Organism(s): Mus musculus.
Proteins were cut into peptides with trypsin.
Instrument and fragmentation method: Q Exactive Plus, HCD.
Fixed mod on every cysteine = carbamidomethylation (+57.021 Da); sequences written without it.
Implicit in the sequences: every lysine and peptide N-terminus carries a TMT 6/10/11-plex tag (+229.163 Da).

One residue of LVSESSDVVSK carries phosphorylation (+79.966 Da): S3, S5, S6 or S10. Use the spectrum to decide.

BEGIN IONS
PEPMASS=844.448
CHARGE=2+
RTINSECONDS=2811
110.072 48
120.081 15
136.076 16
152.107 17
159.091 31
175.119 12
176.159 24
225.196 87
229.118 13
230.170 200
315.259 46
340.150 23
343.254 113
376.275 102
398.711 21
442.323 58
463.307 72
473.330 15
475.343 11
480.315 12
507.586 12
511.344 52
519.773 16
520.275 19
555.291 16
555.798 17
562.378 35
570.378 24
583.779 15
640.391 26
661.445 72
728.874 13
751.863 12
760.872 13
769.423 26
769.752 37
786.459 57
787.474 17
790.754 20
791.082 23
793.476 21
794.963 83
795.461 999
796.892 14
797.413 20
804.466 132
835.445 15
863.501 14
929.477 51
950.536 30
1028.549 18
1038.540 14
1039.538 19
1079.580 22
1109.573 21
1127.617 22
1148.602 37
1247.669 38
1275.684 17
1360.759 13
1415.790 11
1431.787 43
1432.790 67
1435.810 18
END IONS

With the modification at S3, the peptide reads LVS[Phospho]ESSDVVSK. Ion evidence (y7 at 950.536 and y8 at 1079.580) fits S3, not S5. Ion(s) y6 at 863.501, y7 at 950.536 and y8 at 1079.580: match for S3, no match for S6. Compatible with y2 at 463.307, y3 at 562.378 and y4 at 661.445: S3. Not compatible: S10.

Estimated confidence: 0.99
Labelled peaks: 230.170 = whole tag | 315.259 = a1 | 343.254 = b1 | 376.275 = y1 | 442.323 = b2 | 463.307 = y2 | 511.344 = b3-H3PO4 | 562.378 = y3 | 640.391 = b4-H3PO4 | 661.445 = y4 | 795.461 = parent-H3PO4²⁺ | 835.445 = parent-H2O²⁺ | 863.501 = y6 | 929.477 = b7-H3PO4 | 950.536 = y7 | 1028.549 = b8-H3PO4 | 1079.580 = y8 | 1127.617 = b9-H3PO4 | 1148.602 = y9-H3PO4 | 1247.669 = y10-H3PO4